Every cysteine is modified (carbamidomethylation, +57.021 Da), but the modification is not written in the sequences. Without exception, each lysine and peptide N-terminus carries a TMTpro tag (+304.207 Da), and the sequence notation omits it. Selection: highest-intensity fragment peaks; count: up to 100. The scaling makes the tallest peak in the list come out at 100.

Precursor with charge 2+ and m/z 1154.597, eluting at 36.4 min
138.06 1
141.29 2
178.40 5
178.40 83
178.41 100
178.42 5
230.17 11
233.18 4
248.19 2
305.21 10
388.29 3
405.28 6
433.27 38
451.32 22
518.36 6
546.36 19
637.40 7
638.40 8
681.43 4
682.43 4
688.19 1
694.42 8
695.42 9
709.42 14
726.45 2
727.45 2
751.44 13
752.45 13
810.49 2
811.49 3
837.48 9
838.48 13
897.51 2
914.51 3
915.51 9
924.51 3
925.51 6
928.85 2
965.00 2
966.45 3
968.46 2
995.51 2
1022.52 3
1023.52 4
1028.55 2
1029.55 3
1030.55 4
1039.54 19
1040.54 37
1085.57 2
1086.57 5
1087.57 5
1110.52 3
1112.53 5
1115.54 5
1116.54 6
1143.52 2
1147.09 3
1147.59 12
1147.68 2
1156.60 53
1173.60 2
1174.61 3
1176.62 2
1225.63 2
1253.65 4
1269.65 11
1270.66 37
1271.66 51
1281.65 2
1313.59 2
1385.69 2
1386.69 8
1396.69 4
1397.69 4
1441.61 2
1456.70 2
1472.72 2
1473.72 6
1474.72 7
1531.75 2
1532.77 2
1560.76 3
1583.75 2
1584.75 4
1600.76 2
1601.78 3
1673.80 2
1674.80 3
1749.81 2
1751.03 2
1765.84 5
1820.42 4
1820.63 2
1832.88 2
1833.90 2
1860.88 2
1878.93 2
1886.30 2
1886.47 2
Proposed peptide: QLYQSDPSGNYGGWK
Confidence: 99%
Close rivals: none found
Chemical formula: C92[13C]14H156N22[15N]4O31
Calculated monoisotopic mass: 2307.1781 Da
Protein's organism: Homo sapiens
Measured neutral mass: 2307.179 Da
Specificity: one end was not made by the enzyme
Residues the ladder does not order: P7-S8
Annotated peaks: 433.27 b1, 451.32 y1, 546.36 b2, 1039.54 b6, 709.42 b3, 751.44 y4, 1269.65 y9, 305.21 tag ion, 837.48 b4, 694.42 y3, 637.40 y2, 518.36 a2, 405.28 a1, 681.43 a3, 924.51 b5, 914.51 y5, 1085.57 y7, 1028.55 y6

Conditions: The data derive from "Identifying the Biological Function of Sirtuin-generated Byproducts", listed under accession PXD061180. Sample species: Homo sapiens. Sample conditions: strain: HCT116; material: cell lysate; extract: soluble fraction after 48-58 °C heat gradient; multiplexed treatments: water control, O-acetyl-ADP-ribose, ADP-ribose, nicotinamide, NAD, AMP (1 mM each). The proteins had been digested by trypsin. Instrument and fragmentation method: Orbitrap Fusion Lumos, HCD.